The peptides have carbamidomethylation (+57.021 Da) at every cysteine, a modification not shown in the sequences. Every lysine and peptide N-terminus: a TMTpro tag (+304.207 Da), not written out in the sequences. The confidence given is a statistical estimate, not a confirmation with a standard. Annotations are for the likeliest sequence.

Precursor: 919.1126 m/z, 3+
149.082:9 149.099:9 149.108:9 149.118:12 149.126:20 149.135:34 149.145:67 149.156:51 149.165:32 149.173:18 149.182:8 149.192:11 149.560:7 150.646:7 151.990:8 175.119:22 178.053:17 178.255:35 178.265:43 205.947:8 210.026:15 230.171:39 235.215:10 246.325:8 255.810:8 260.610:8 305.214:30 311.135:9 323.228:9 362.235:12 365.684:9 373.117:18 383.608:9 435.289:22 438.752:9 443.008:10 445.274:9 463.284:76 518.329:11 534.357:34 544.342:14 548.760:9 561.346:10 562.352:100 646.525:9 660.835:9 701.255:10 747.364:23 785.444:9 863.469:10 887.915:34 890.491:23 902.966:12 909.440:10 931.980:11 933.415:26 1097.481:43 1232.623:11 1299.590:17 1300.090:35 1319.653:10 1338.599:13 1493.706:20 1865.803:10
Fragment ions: y1 175.12; y7 1232.62; y8 1319.65; y10 1493.71; y10(2+) 747.36; y13(2+) 933.42; y17(2+) 1097.48; b1 362.24; b2 463.28; b3 562.35; b7 890.49; b2-H2O 445.27; b3-H2O 544.34; b6-H2O 785.44; a2 435.29; a3 534.36; internal PCD 373.12; cleaved tag 305.21
Call: GTVPGSSPCDSSSGTCFCKR, probability 0.90
Modifications: only the fixed ones | Calculated monoisotopic mass: 2754.3021 Da | Protein match: Laminin subunit beta-2 (Lamb2, Q61292) | Protein positions: 479-498 | Organism: Mus musculus | Residues whose order the peaks leave open: P4-S7, P8-D10, G14-K19

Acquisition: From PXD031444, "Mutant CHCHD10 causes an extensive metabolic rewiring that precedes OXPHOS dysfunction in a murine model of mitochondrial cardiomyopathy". Origin (species): Mus musculus. The sample: material: heart. Digestion enzyme: trypsin. Tandem mass spectra were obtained on Orbitrap Fusion Lumos by means of HCD fragmentation.